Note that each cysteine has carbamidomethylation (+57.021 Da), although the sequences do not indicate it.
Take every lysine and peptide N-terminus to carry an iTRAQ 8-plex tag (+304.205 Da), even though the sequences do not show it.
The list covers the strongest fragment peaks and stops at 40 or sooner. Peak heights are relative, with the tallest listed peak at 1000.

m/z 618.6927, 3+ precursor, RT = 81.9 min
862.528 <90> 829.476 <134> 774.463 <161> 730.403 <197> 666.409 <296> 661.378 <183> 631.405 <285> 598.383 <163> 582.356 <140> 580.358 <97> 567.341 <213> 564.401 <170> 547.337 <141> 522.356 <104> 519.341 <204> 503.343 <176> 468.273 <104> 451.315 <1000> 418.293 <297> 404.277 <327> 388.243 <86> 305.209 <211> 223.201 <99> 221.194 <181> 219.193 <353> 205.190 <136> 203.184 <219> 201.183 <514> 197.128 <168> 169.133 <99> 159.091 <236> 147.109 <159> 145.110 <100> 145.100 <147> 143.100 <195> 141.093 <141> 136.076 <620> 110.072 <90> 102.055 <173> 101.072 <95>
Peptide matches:
1. VVQVFSEYFK - 75%
2. YVYVVTELMK as its M+1 isotope - 5%
Another sequence also explains some of the peaks.
Ion assignments (best match): y1+ 451.315; y2+ 598.383; b1+ 404.277; b2+ 503.343; b3+ 631.405; immonium Q 101.072; immonium E 102.055; immonium Y 136.076; cleaved tag 305.209

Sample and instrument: The biological material was derived from Homo sapiens. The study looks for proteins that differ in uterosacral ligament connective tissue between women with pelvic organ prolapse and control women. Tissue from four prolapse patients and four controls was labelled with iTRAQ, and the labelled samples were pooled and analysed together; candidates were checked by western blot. Enzyme used for proteolysis: trypsin. The instrument in this experiment was Q Exactive.